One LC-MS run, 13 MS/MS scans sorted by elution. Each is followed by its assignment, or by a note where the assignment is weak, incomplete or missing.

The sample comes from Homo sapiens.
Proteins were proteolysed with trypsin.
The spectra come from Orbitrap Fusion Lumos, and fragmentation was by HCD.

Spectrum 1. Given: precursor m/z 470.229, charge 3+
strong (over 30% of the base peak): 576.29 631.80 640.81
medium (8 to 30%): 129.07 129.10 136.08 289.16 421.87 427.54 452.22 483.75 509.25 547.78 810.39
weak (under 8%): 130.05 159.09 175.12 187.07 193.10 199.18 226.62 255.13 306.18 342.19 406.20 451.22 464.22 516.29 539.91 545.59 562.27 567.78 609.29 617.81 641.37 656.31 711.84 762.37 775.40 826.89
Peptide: GAEGQRPGFGYGGR - very strong
Modifications: none; Matched intensity: 80%; Species: Homo sapiens
Annotated peaks: b2 at 129.07, immonium Y at 136.08, y1 at 175.12, internal EG at 187.07, y4(2+) at 226.62, y5(2+) at 255.13, y3 at 289.16, internal GQR at 342.19, y12(3+) at 427.54, y13(3+) at 451.22, y4 at 452.22, precursor-H2O(3+) at 464.22, y9(2+) at 483.75, y5 at 509.25, y10(2+) at 547.78, y11-NH3(2+) at 567.78, y11(2+) at 576.29, y12-H2O(2+) at 631.80, y12(2+) at 640.81, y6 at 656.31, y8 at 810.39

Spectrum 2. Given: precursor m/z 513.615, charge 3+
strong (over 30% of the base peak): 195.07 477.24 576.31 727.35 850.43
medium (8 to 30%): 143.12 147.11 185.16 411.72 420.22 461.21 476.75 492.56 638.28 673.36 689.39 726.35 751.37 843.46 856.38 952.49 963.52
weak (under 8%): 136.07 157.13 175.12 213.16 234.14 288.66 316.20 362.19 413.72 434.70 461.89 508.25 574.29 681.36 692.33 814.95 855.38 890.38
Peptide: (+57.02)-SQIHDIVLVGGSTR - weak; or SQIH(+57.02)DIVLVGGSTR - very weak; or SQIHD(+57.02)IVLVGGSTR - very weak
The peaks do not settle the modification site.
Annotated peaks (first sequence): y1 at 175.12, internal IV-CO at 185.16, internal IV at 213.16, y6(2+) at 288.66, y4 at 420.22, y5 at 477.24, y6 at 576.31, b5 at 638.28, y7 at 689.39, b6 at 751.37, b7 at 850.43, b8 at 963.52

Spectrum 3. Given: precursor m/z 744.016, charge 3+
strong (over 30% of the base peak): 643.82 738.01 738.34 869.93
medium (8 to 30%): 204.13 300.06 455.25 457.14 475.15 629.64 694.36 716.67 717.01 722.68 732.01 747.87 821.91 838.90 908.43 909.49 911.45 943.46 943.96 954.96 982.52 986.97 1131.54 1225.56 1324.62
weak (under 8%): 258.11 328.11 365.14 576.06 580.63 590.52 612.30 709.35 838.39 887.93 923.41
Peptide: QESM(+15.99)PFAVVGSDKEYQVN(+0.98)GK - strong
Modifications: oxidation on M4 and deamidation on N18; Matched intensity: 59%; Species: Homo sapiens
Annotated peaks: y2 at 204.13, b2 at 258.11, b3-NH3 at 328.11, b4-NH3 at 475.15, y6 at 709.35, precursor-CH4SO(3+) at 722.68, precursor-H2O(3+) at 738.01, precursor-NH3(3+) at 738.34, y14(2+) at 747.87, y7 at 838.39, y16(2+) at 869.93, y17-CH4SO(2+) at 911.45, y17(2+) at 943.46, y17(2+) iso1 at 943.96, y18-CH4SO(2+) at 954.96, y18(2+) at 986.97, y11 at 1225.56, y12 at 1324.62

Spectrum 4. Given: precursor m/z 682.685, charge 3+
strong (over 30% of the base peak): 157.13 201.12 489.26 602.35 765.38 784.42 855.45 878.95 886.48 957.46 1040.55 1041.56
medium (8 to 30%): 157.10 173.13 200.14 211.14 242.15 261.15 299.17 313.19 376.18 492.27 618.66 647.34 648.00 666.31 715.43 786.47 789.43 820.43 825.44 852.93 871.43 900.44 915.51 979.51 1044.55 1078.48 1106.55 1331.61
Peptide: (+57.02)-KIEDLGAAM(+15.99)EEALILDNK - very weak; or K(+57.02)IEDLGAAM(+15.99)EEALILDNK - very weak; or KIE(+57.02)DLGAAM(+15.99)EEALILDNK - very weak; or KIED(+57.02)LGAAM(+15.99)EEALILDNK - very weak
The peaks do not settle the modification site.
Annotated peaks (first sequence): internal LGA at 242.15, y2 at 261.15, internal LGAA at 313.19, y3 at 376.18, y4 at 489.26, y5 at 602.35, b12(2+) at 666.31, y6 at 715.43, b7 at 784.42, y7 at 786.47, b8 at 855.45, y8 at 915.51, y9 at 1044.55, b12 at 1331.61

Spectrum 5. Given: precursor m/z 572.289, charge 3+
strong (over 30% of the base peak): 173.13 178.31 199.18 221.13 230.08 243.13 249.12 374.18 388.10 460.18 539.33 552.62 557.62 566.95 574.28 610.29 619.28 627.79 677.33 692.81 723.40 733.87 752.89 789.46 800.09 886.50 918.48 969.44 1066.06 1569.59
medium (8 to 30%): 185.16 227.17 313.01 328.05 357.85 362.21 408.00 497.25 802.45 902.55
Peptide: TFLVWVNEEDH(+57.02)LR - very weak; or TFLVWVNE(+57.02)EDHLR - very weak; or TFLVWVNEE(+57.02)DHLR - very weak; or TFLVWVNEED(+57.02)HLR - very weak
The peaks do not settle the modification site.
Annotated peaks (first sequence): a2 at 221.13, b2 at 249.12, b3 at 362.21, y9-NH3(2+) at 619.28, y9(2+) at 627.79, y10(2+) at 677.33, y11(2+) at 733.87, y7 at 969.44

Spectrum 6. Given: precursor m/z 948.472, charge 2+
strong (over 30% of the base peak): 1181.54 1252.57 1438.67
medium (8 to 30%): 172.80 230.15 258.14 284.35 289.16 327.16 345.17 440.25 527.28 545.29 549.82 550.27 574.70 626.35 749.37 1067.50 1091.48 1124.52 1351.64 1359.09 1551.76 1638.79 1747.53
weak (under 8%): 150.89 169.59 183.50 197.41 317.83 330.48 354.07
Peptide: (+57.02)-SISISVAGGGGGFGAAGGFGGR - weak
Annotated peaks: a2 at 230.15, b2 at 258.14, y3 at 289.16, b3-H2O at 327.16, b3 at 345.17, b4-H2O at 440.25, b5-H2O at 527.28, b5 at 545.29, y6 at 550.27, b6-H2O at 626.35, y9 at 749.37, y13 at 1067.50, y14 at 1124.52, y15 at 1181.54, y16 at 1252.57, y17 at 1351.64, y18 at 1438.67, y19 at 1551.76, y20 at 1638.79

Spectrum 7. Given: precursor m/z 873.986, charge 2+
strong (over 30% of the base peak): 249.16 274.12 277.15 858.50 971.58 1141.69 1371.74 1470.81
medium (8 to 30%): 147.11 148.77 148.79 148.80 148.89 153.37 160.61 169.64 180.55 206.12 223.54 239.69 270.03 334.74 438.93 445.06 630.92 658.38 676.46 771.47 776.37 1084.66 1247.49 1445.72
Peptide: IYVDDGLISLQVK(+27.99)QK - moderate; or IYVDDGLISLQVKQK(+27.99) - very weak
The peaks do not settle the modification site.
Species: Homo sapiens
Annotated peaks (first sequence): y1 at 147.11, a2 at 249.16, b2 at 277.15, y5 at 658.38, y6 at 771.47, b7 at 776.37, y7 at 858.50, y8 at 971.58, y9 at 1084.66, y10 at 1141.69, y12 at 1371.74, y13 at 1470.81

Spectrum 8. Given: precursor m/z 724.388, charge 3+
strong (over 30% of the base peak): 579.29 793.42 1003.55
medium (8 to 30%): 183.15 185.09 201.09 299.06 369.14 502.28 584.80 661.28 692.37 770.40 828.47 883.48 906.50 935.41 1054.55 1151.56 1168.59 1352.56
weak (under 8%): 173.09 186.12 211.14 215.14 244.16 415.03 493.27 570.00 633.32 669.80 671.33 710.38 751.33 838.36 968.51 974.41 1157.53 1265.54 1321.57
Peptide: AENGK(+58.01)LVINGNPITIFQER - moderate
Annotated peaks: a2 at 173.09, internal PI-CO at 183.15, b2 at 201.09, internal PI at 211.14, internal IT at 215.14, y8-H2O(2+) at 493.27, y8(2+) at 502.28, y4 at 579.29, b11(2+) at 584.80, b12(2+) at 633.32, b6 at 671.33, y5 at 692.37, b7 at 770.40, y6 at 793.42, b8 at 883.48, y7 at 906.50, y8 at 1003.55, b10 at 1054.55, b11-NH3 at 1151.56, b11 at 1168.59

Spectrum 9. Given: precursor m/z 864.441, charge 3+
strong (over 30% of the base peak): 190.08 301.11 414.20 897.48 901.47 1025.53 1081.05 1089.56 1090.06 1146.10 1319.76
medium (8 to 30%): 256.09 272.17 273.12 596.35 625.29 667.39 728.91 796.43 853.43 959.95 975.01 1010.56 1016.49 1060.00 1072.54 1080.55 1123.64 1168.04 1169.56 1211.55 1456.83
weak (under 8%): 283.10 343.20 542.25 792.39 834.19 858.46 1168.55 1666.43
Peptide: (+57.02)-DQLQTFSEEHPVLLTEAPLNPR - moderate; or D(+57.02)QLQTFSEEHPVLLTEAPLNPR - very weak
The peaks do not settle the modification site.
Annotated peaks (first sequence): y2 at 272.17, a2 at 273.12, b2-H2O at 283.10, b2 at 301.11, internal LQT at 343.20, b3 at 414.20, b4 at 542.25, y5 at 596.35, b5-H2O at 625.29, y6 at 667.39, y13(2+) at 728.91, y7 at 796.43, y8 at 897.48, y16(2+) at 901.47, y17(2+) at 975.01, y9 at 1010.56, y18(2+) at 1025.53, y19-H2O(2+) at 1080.55, y19-NH3(2+) at 1081.05, y19(2+) at 1089.56, y19(2+) iso1 at 1090.06, y10 at 1123.64, y20(2+) at 1146.10, y12 at 1319.76, y13 at 1456.83

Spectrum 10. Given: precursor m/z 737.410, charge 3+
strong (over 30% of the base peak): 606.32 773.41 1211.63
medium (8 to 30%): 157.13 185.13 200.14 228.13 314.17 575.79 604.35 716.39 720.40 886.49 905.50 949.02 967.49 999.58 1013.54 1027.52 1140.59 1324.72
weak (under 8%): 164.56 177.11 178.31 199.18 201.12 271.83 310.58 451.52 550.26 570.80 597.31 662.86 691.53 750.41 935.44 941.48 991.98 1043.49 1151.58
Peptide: ALESPERPFLAILGGAK(+27.99)VADK - very weak
Annotated peaks: a2 at 157.13, b2 at 185.13, internal AK(+27.99)-CO at 200.14, internal AK(+27.99) at 228.13, b3 at 314.17, b10(2+) at 570.80, b11-H2O(2+) at 597.31, b11(2+) at 606.32, b12(2+) at 662.86, y7 at 716.39, y8 at 773.41, y9 at 886.49, y17(2+) at 905.50, y18(2+) at 949.02, y10 at 999.58, y19(2+) at 1013.54, b9 at 1027.52, b10 at 1140.59, b11 at 1211.63, b12 at 1324.72

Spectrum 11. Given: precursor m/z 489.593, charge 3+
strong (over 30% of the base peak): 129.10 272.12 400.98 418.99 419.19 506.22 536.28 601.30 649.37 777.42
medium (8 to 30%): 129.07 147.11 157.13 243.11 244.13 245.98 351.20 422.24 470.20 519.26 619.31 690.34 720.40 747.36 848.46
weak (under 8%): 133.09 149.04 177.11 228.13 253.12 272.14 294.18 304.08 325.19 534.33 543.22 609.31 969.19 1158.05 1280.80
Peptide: (+57.02)-VDFSLAGALNAGFK - moderate
Annotated peaks: internal AG at 129.07, a1 at 129.10, y1 at 147.11, internal LN at 228.13, internal NAG at 243.11, a2 at 244.13, b2 at 272.12, y2 at 294.18, y6(2+) at 325.19, y3 at 351.20, b3 at 419.19, y4 at 422.24, b4 at 506.22, y5-NH3 at 519.26, y5 at 536.28, b5-H2O at 601.30, b5 at 619.31, y6 at 649.37, b6 at 690.34, y7 at 720.40, b7 at 747.36, y8 at 777.42, y9 at 848.46

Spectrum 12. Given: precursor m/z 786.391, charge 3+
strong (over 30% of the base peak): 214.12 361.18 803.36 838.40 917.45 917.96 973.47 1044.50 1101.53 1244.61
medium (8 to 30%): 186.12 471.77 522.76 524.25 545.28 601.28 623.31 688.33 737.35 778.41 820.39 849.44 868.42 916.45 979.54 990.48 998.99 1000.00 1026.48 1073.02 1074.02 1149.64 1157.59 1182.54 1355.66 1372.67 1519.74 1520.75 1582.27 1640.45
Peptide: (+57.02)-VGFYVNTFQSIAGLEENFHK - moderate
Annotated peaks: a2 at 186.12, b2 at 214.12, b3 at 361.18, y9(2+) at 522.76, b4 at 524.25, y4 at 545.28, b5 at 623.31, b6 at 737.35, y6 at 803.36, b7-H2O at 820.39, b7 at 838.40, y7 at 916.45, y16(2+) at 917.45, y16(2+) iso1 at 917.96, y8 at 973.47, y17-NH3(2+) at 990.48, y17(2+) at 998.99, y9-H2O at 1026.48, y9 at 1044.50, y10 at 1157.59, b10-H2O at 1182.54, y11 at 1244.61, y12-NH3 at 1355.66, y12 at 1372.67, y13 at 1519.74, y13 iso1 at 1520.75

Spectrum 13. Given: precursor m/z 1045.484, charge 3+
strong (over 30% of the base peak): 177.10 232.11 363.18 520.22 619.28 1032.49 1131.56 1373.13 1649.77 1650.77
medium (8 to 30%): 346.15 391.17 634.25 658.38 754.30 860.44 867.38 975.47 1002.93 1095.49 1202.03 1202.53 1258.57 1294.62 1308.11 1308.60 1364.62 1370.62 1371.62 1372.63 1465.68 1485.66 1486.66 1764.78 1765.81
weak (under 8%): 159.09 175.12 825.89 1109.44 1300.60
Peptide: (+57.02)-FWEVISDEHGIDPSGNYVGDSDLQLER - weak
Annotated peaks: immonium W at 159.09, y1 at 175.12, a1 at 177.10, a2 at 363.18, b2 at 391.17, b3 at 520.22, b4 at 619.28, y5 at 658.38, y7 at 860.44, y8 at 975.47, y9 at 1032.49, y10 at 1131.56, y22(2+) at 1202.03, y22(2+) iso1 at 1202.53, y23(2+) at 1258.57, y11 at 1294.62, y24(2+) at 1308.11, b11 at 1370.62, b11 iso1 at 1371.62, y25(2+) at 1372.63, y25(2+) iso1 at 1373.13, y13 at 1465.68, b12 at 1485.66, b12 iso1 at 1486.66, y15 at 1649.77, y15 iso1 at 1650.77, y16 at 1764.78